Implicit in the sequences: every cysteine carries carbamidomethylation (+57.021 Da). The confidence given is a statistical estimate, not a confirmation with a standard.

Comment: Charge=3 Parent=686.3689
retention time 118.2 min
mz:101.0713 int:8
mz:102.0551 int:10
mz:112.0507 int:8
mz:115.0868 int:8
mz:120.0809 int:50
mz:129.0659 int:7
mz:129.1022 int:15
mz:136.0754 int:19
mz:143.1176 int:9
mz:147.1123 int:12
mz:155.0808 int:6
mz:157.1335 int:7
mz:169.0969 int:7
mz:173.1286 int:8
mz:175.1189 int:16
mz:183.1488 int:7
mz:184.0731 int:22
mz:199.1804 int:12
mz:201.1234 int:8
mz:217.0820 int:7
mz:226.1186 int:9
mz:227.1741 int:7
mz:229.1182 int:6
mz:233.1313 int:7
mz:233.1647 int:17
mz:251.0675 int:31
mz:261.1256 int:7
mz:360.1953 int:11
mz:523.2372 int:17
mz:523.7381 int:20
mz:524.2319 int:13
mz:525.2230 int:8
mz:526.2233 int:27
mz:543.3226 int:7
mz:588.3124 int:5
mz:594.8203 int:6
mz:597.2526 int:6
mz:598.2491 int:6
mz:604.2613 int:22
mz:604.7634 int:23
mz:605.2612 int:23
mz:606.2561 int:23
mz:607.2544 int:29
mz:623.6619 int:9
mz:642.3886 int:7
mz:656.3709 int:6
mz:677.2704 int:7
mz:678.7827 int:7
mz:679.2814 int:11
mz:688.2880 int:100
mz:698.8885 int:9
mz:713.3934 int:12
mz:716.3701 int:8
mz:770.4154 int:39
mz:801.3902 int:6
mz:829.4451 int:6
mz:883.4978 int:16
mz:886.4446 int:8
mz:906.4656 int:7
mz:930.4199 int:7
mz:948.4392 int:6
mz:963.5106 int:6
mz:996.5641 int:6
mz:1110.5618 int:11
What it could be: {"M(+15.99)IVVESDGTIIIGGPEAIAR": "secure"}
Modifications: oxidation on M1
Elemental formula: C89H153N23O30S
Calculated mass: 2056.0874 Da
Cleavages seen: 9 of 19
Order not fixed by the main ion series: M1-I2, V4-E5, S6-T9, P15-A19
Fragment assignments: y1 (175.12), y6 (656.37), y7 (713.39), y8 (770.42), y9 (883.50), b2 (261.13), b3 (360.20), b5 (588.31), b9 (948.44), b9-H2O (930.42), a2 (233.13), imm. E (102.06)

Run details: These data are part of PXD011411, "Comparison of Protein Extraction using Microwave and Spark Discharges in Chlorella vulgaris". Source species: Chlorella vulgaris. The sample: material: whole cells; treatment: spark discharge; extract: pellet; time: directly processed. The protease here was trypsin. Spectra were acquired by HCD fragmentation; the instrument was Q Exactive.